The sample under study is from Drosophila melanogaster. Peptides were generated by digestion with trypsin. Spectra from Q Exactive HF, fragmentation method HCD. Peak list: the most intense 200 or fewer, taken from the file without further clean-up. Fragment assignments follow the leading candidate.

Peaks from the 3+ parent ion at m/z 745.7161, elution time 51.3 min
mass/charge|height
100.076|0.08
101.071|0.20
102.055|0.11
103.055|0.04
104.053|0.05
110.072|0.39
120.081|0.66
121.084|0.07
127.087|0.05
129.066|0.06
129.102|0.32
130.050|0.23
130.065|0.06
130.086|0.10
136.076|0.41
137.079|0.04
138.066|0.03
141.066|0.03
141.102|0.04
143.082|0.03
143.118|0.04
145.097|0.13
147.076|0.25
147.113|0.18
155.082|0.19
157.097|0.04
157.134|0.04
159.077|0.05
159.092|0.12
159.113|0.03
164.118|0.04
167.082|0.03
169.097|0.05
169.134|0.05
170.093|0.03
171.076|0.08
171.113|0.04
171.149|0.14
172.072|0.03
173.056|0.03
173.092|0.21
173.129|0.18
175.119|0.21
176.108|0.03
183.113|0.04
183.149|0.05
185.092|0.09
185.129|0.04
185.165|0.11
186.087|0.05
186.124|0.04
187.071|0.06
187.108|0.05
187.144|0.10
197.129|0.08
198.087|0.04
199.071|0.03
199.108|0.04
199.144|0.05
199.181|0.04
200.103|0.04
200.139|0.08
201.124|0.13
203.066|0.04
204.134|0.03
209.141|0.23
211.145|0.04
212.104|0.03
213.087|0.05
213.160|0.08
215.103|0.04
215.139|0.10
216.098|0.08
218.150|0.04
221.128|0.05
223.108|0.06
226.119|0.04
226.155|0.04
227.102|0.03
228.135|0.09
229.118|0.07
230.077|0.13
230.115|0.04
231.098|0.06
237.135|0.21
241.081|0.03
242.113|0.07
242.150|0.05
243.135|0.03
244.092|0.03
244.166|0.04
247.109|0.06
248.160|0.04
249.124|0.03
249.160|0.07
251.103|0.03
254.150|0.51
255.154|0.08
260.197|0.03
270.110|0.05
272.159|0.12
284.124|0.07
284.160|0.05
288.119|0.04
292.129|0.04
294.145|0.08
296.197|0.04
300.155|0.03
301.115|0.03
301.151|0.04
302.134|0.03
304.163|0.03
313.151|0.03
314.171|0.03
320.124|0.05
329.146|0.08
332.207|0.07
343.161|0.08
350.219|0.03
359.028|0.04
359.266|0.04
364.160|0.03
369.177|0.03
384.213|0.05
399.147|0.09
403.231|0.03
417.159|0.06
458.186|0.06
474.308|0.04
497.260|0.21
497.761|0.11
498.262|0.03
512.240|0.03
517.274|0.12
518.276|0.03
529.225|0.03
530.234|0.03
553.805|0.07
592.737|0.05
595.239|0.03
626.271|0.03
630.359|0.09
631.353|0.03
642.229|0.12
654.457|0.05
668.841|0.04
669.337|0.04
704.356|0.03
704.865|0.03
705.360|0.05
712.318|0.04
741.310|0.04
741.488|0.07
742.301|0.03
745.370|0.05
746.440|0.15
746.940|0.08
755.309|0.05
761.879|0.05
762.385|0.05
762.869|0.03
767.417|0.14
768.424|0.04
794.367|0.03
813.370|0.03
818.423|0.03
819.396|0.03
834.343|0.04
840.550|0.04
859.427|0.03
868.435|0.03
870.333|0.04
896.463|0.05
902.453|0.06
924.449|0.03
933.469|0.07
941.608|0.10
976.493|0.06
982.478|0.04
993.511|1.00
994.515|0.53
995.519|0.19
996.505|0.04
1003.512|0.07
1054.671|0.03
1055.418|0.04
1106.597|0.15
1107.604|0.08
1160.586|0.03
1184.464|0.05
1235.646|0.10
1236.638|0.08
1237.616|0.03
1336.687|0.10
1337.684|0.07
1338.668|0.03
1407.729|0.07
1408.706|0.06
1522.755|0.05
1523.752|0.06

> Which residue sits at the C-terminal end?
Arginine, symbol R.

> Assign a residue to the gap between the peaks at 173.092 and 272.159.
The residue mass of valine (V) is 99.068, which matches the gap of 99.067.

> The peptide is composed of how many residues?
20 residues.

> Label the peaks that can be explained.
y1 +R = 175.119, y2 +E = 304.163, y3 +V = 403.231, y4 +N = 517.274, y5 +I = 630.359, y6 +H = 767.417, y6++ = 384.213, y7 +E = 896.463, y8 +P = 993.511, y8++ = 497.260, y9 +I = 1106.597, y9++ = 553.805, y10 +E = 1235.646, y11 +T = 1336.687, y11++ = 668.841, y12 +A = 1407.729, y13 +D = 1522.755, y13++ = 761.879, y14++ +L = 818.423, b2 +AT = 173.092, b3 +V = 272.159, y8-NH3 = 976.493, y16-NH3++ = 924.449, b2-H2O = 155.082, b3-H2O = 254.150, a2 = 145.097, a3 = 244.166, int. DAT-H2O = 270.110, int. ATE-H2O = 284.124, int. DAT = 288.119, int. LDA = 300.155, int. ATE = 302.134, int. VVD = 314.171, int. VDN = 329.146, int. DNL = 343.161, int. PEH = 364.160, int. DNLD = 458.186, imm. E = 102.055, imm. H = 110.072, b3-H2O iso1 = 255.154, y8++ iso1 = 497.761, y8++ iso2 = 498.262, y4 iso1 = 518.276, y11++ iso1 = 669.337, y13++ iso1 = 762.385, y6 iso1 = 768.424, y8 iso1 = 994.515, y8 iso2 = 995.519, y9 iso1 = 1107.604, y10 iso1 = 1236.638, y11 iso1 = 1337.684, y13 iso1 = 1523.752

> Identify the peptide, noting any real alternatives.
  ATVVDNLDATEIPEHINVER (confidence 0.99)

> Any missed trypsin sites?
Zero.

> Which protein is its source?
Myosin-VIIa (ck, Q9V3Z6), residues 333 to 352.

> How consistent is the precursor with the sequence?
That is an error of +3.8 ppm, since the calculated m/z is 745.7132.